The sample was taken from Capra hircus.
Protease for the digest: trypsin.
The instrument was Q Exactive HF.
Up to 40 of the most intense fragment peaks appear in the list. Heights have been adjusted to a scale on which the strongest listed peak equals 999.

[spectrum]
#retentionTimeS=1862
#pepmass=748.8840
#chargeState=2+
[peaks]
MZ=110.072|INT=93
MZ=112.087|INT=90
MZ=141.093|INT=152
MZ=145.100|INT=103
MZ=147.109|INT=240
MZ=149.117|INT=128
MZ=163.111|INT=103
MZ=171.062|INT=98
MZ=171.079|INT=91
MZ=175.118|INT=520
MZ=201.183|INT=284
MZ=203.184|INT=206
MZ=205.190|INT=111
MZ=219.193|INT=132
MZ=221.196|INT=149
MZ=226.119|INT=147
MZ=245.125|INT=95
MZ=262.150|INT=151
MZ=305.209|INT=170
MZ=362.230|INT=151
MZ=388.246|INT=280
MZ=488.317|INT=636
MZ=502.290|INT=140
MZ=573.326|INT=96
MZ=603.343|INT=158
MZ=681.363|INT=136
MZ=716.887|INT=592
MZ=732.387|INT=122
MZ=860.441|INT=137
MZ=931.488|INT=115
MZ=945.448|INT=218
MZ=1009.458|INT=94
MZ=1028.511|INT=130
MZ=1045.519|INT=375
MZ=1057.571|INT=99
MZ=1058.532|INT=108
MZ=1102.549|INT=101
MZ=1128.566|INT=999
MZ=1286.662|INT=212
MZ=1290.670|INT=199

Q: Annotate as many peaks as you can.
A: 175.118 = y1 +R; 262.150 = y2 +S; 488.317 = y4 +LL; 603.343 = y5 +D; 732.387 = y6 +E; 860.441 = y7 +Q; 931.488 = y8 +A; 1045.519 = y9 +N; 1009.458 = b6; 245.125 = y2-NH3; 1028.511 = y9-NH3; 502.290 = b2-CH4SO; 573.326 = b3-CH4SO; 1058.532 = b7-CH4SO; 716.887 = parent-CH4SO²⁺; 112.087 = R-NH3 immonium; 305.209 = tag ion

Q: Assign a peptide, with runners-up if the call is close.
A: (itraq8)-M(ox)NAQEDLLSR
Estimated confidence: confident, 99%

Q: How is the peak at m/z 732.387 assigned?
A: The annotation at m/z 732.387 is y6, which stands for the last 6 residues (EDLLSR), charge 1+.

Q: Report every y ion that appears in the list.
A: y1, y2, y4, y5, y6, y7, y8 and y9.

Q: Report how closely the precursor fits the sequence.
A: From the calculated m/z, 748.8876, an error of -4.9 ppm follows.

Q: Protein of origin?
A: ADP-ribosylation factor GTPase-activating protein 3 (A0A8C2QR14), residues 286 to 295; number of other genes with the same peptide: 10.